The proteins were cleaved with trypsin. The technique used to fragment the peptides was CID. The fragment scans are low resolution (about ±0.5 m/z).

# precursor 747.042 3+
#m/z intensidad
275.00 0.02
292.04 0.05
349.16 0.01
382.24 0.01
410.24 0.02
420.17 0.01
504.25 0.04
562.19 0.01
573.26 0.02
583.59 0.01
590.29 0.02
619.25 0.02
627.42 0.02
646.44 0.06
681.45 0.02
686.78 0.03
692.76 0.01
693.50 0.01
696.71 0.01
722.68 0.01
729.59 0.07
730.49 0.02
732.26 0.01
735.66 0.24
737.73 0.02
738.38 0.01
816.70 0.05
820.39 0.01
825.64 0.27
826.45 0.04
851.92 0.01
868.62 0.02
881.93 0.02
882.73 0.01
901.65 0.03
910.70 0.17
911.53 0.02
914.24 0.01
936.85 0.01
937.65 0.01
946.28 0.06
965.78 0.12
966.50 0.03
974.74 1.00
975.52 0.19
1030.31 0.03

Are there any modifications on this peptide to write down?
No reportable modification.

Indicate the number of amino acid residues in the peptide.
A total of 20 residues.

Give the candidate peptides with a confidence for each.
* YQGAGIPLVSDDYLKDHGYK (prob. 0.99)

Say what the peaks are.
504.25 (y4+), 825.64 (y14++), 881.93 (y15++), 910.70 (y16++), 946.28 (y17++), 974.74 (y18++), 292.04 (b2+), 590.29 (b6+), 868.62 (b16++), 901.65 (y16-H2O++), 965.78 (b18++ or y18-H2O++)

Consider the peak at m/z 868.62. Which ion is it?
m/z 868.62 = b16++; the first 16 residues (YQGAGIPLVSDDYLKD), charge 2+.